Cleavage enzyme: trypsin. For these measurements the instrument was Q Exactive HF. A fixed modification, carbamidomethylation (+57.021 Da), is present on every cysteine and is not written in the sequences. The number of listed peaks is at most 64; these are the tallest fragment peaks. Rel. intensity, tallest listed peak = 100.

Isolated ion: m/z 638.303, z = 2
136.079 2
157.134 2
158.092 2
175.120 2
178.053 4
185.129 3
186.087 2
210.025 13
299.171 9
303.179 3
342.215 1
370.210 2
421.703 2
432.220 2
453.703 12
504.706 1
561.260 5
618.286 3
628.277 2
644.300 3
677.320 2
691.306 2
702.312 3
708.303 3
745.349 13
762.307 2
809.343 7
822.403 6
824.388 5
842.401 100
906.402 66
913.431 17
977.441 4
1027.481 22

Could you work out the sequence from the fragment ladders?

Precursor neutral mass is 1274.591 Da (m/z 638.303, charge state 2+).

From the C-terminus, the y series, with water plus one proton (19.018) as its origin:
y1 175.120: +156.102 = R
y2 303.179: +128.059 = Q
y3 432.220: +129.041 = E
y4 561.260: +129.040 = E
y5 708.303: +147.043 = M(+15.99)
y6 809.343: +101.040 = T
y7 906.402: +97.059 = P
y8 977.441: +71.039 = A
Whole peptide (MH+) minus the last y ion: 298.16 = an unread stretch

From a start of one proton (1.007), the b ions read from the N-terminal end:
b2 185.129: +184.122 = a gap, perhaps A + L/I
b3 299.171: +114.042 = N
b4 370.210: +71.039 = A

So far the sequence reads [184.122]NAPTM(ox)EEQR, with masses in place of the unread parts.

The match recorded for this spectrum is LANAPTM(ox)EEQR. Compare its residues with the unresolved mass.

184.122: LA, 184.121 by calculation
The peptide's calculated mass is 1274.593 Da.

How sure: 99%
Fragment ions:
mz,ion
157.134,a2
158.092,y1-NH3
175.120,y1
185.129,b2
299.171,b3
303.179,y2
342.215,a4
370.210,b4
421.703,y7-CH4SO^2+
432.220,y3
453.703,y7^2+
561.260,y4
644.300,y5-CH4SO
708.303,y5
745.349,y6-CH4SO
809.343,y6
842.401,y7-CH4SO
906.402,y7
977.441,y8
1027.481,y9-CH4SO